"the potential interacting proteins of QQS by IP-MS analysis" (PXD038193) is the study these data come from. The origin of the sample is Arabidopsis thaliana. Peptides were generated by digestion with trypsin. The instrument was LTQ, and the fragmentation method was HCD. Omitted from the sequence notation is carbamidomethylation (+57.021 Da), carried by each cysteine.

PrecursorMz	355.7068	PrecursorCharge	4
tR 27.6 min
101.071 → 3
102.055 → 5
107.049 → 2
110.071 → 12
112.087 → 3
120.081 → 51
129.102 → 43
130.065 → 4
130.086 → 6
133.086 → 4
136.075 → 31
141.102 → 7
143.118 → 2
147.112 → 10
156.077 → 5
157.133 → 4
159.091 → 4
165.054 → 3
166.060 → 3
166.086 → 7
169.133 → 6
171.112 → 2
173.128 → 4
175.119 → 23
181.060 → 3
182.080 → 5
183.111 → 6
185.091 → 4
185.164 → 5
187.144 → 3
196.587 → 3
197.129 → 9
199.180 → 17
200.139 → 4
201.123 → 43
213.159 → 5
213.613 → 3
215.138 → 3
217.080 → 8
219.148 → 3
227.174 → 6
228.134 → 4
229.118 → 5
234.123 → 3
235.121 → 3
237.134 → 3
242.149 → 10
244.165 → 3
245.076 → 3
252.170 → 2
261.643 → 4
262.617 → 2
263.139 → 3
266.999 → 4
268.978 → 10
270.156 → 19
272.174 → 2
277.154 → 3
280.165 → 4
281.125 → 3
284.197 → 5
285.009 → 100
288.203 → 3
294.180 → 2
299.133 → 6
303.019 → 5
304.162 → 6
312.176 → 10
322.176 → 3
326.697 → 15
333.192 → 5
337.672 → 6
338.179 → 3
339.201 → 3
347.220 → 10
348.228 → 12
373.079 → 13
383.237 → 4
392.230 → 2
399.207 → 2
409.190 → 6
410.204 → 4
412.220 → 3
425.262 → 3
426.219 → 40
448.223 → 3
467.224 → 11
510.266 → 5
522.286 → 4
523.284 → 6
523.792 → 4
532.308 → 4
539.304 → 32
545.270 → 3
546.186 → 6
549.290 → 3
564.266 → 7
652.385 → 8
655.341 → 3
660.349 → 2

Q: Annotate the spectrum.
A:
175.119 → y1 +R
312.176 → y2 +H
426.219 → y3 +N
213.613 → y3²⁺
539.304 → y4 +I
270.156 → y4²⁺
652.385 → y5 +L
326.697 → y5²⁺
383.237 → y6²⁺ +L
532.308 → y9²⁺ +PSN
229.118 → b2 +DL
655.341 → b6
409.190 → y3-NH3
261.643 → y4-NH3²⁺
523.792 → y9-NH3²⁺
339.201 → b3-H2O
523.284 → b5-H2O
201.123 → a2
281.125 → PSN-H2O internal
299.133 → PSN internal
412.220 → PSNL internal
110.071 → immonium H
112.087 → immonium R-NH3

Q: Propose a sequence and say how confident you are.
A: DLKPSNLLINHR
Assignment confidence: firm, 99%

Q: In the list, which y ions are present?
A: y1, y2, y3, y4, y5, y6 and y9.

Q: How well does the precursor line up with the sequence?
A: -0.9 ppm, based on a calculated m/z of 355.7071.